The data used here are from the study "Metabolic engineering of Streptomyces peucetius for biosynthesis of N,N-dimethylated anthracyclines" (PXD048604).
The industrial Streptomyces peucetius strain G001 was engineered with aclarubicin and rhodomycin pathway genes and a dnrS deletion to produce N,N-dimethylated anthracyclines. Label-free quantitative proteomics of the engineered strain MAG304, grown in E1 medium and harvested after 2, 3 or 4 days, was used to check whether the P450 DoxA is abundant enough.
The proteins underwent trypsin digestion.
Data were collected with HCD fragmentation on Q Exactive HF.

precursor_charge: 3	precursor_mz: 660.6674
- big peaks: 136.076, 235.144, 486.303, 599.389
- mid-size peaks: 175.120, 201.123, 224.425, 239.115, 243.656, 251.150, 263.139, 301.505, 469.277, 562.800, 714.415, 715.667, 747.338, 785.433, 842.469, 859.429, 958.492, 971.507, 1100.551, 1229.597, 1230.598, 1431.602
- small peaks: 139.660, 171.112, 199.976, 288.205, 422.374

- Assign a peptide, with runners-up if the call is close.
  VYTHLHEEEGADLPTIR
Match confidence: 0.99

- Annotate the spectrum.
  486.303: y_4 | 136.076: immonium Y | 599.389: y_5 | 235.144: a_2 | 842.469: y_8 | 175.120: y_1 | 714.415: y_6 | 971.507: y_9 | 251.150: int. HL | 1230.598: y_11 M+1 | 469.277: y_4-NH3 | 239.115: int. TH | 1100.551: y_10 | 1229.597: y_11 | 263.139: b_2 | 859.429: y_15++ | 243.656: y_4++ | 288.205: y_2

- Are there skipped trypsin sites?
  None.

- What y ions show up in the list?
  y1, y2, y4, y5, y6, y8, y9, y10, y11 and y15.